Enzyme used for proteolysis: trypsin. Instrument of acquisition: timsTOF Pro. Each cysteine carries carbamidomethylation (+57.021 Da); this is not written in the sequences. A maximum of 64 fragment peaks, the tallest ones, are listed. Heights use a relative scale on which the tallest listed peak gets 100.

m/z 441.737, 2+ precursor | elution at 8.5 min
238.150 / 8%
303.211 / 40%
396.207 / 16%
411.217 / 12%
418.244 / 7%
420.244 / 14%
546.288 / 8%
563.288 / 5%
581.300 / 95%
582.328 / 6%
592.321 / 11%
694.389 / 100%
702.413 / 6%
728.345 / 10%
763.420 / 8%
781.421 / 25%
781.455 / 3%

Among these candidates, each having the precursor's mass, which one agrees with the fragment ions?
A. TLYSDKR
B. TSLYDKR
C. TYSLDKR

B (TSLYDKR). Looking at matched b and y ions, we get 3 for A, 5 for B and 3 for C.

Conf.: 0.99
Peak annotations: 303.211 = y2, 418.244 = y3, 563.288 = y4-H2O, 581.300 = y4, 694.389 = y5, 763.420 = y6-H2O, 781.421 = y6